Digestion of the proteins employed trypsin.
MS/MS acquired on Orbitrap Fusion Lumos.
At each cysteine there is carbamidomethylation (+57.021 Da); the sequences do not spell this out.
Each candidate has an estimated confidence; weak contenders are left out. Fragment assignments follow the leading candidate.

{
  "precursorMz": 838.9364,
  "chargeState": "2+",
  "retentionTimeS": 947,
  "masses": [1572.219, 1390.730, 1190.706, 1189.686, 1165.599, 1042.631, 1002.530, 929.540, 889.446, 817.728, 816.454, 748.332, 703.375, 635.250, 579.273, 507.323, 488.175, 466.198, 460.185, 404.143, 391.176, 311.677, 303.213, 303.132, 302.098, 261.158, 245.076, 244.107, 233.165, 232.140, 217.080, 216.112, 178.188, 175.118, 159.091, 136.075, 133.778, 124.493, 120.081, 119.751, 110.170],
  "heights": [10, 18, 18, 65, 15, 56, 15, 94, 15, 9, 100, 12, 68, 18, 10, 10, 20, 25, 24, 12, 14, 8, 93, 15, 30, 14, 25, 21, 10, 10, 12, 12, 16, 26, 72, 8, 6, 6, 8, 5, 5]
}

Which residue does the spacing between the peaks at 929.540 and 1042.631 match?
Difference 113.091, in line with leucine or isoleucine (L/I) (residue mass 113.084).

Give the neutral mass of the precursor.
1675.858 Da, the result of (m/z minus 1.00728) times 2.

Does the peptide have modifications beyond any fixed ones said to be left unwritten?
None to report.

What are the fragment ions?
F immonium 120.081, W immonium 159.091, y1 175.118, internal GW-CO 216.112, a2 217.080, internal FL-CO 233.165, internal GW 244.107, b2 245.076, internal FL 261.158, b3 302.098, y2 303.213, internal GWF 391.176, a4 460.185, b4 488.175, b5 635.250, y6 703.375, b6 748.332, y7 816.454, y8 929.540, y9 1042.631, y10 1189.686

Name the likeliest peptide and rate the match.
  DEGWFLILGEVDKR | very high, 99%

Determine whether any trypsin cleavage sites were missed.
No cut occurred after K13, so the count is 1.

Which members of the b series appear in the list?
b2, b3, b4, b5 and b6.

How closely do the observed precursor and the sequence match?
The calculated value is m/z 838.9358, and the resulting error is +0.8 ppm.